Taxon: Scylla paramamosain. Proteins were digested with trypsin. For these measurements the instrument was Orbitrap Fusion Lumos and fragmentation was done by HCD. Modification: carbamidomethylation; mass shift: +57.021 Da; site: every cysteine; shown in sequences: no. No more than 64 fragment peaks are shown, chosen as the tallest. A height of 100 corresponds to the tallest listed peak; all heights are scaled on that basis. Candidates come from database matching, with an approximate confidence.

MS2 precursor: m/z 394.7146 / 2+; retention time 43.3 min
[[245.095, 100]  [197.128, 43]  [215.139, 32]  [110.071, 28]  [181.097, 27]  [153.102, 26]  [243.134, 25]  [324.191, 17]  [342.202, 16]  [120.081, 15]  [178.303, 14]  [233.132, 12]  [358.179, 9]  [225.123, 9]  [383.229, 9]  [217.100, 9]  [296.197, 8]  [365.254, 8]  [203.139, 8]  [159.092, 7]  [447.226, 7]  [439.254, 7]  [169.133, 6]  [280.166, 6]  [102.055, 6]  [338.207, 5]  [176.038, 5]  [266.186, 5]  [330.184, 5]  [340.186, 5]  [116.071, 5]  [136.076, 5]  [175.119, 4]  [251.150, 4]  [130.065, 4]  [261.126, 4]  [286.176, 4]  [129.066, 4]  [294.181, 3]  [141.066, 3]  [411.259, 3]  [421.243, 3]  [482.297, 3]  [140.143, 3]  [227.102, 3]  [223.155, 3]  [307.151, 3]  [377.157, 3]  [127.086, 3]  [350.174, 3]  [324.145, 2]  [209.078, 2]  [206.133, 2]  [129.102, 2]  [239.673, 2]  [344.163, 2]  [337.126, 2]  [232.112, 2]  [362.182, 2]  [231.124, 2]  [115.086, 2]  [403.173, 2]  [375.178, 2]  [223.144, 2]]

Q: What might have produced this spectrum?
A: ELVPM[+15.9949]IA
Match probability: 0.95

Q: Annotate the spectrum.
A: a1+ = 102.055 | y2+ = 203.139 | a2+ = 215.139 | b2-H2O+ = 225.123 | b2+ = 243.134 | y3-CH4SO+ = 286.176 | b3-H2O+ = 324.191 | b3+ = 342.202 | internal-VPM[+15.9949] = 344.163 | y3+ = 350.174 | internal-PM[+15.9949]I = 358.179 | y4-CH4SO+ = 383.229 | a4+ = 411.259 | b4-H2O+ = 421.243 | b4+ = 439.254 | y4+ = 447.226 | y5-CH4SO+ = 482.297

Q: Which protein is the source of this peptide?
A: Uncharacterized protein (D2DT04), residues 73 to 79 (other genes whose proteins hold it: 1).